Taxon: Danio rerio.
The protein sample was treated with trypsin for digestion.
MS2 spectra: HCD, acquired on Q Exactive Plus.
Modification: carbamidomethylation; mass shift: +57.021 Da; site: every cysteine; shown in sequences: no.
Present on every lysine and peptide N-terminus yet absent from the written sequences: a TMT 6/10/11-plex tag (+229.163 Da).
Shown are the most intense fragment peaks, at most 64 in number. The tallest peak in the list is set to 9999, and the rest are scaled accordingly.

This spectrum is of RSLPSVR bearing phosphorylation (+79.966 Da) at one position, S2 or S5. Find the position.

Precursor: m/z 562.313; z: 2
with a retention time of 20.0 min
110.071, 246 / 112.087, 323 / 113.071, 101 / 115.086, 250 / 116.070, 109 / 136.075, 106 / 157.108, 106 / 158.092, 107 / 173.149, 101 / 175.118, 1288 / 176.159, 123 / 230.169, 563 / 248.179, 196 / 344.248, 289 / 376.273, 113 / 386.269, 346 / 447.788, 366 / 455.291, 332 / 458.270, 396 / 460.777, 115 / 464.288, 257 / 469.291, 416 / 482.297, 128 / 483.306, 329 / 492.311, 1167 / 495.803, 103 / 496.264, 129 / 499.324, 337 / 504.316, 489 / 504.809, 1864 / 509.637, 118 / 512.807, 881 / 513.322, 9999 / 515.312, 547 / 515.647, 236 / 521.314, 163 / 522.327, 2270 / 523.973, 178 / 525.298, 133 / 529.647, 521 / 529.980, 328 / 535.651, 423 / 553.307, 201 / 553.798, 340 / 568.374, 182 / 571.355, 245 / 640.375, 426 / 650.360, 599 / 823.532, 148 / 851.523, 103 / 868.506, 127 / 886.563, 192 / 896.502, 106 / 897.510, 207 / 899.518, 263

The residue carrying it is S2: RS(ph)LPSVR. S2, not S5, is consistent with y4 at 458.270 and y5 at 571.355.

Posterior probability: 98%
Peak labels:
175.118	y1
458.270	y4
571.355	y5
386.269	b1
157.108	y1-H2O
158.092	y1-NH3
640.375	y6-H3PO4
455.291	b2-H3PO4
568.374	b3-H3PO4
851.523	b6-H3PO4
513.322	p-H3PO4++
553.307	p-H2O++
553.798	p-NH3++
112.087	imm R-NH3
230.169	intact tag